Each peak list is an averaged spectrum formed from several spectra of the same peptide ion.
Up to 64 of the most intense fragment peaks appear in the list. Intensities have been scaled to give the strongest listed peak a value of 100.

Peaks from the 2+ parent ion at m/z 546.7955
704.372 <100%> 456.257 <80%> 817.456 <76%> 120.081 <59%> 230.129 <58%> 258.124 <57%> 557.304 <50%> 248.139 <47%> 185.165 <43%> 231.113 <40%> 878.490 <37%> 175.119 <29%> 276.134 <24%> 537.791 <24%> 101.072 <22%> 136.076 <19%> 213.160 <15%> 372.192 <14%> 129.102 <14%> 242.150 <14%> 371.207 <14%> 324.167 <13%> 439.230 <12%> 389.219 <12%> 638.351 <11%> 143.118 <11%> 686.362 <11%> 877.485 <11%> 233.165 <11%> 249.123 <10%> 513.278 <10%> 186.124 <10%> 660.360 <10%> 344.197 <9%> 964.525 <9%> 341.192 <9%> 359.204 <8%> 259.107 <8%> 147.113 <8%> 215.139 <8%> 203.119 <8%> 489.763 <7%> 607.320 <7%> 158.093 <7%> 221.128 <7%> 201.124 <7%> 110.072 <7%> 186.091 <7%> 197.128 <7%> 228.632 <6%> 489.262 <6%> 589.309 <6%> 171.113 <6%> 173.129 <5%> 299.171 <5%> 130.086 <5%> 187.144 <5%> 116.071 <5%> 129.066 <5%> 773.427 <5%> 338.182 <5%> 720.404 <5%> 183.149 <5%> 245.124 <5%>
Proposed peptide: QFIFTPSRP 0.99
PTMs: none; Theoretical neutral mass: 1091.5764 Da; Share of listed intensity explained: 61%; Residues whose order the peaks leave open: S7-R8
Fragment assignments: [(101.072, "a1+"), (116.071, "y1+"), (120.081, "F immonium"), (221.128, "internal FT-CO"), (228.632, "y4++"), (231.113, "internal FT-H2O"), (248.139, "a2+"), (249.123, "internal FT"), (258.124, "b2-H2O+"), (259.107, "b2-NH3+"), (276.134, "b2+"), (341.192, "y3-H2O+"), (359.204, "y3+"), (371.207, "b3-H2O+"), (372.192, "b3-NH3+"), (389.219, "b3+"), (439.230, "y4-NH3+"), (456.257, "y4+"), (489.262, "b8++"), (489.763, "b8++ 13C"), (537.791, "precursor-H2O++"), (557.304, "y5+"), (686.362, "y6-H2O+"), (704.372, "y6+"), (817.456, "y7+"), (964.525, "y8+")]

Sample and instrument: Sample from Escherichia coli. The peptide ions were fragmented by HCD.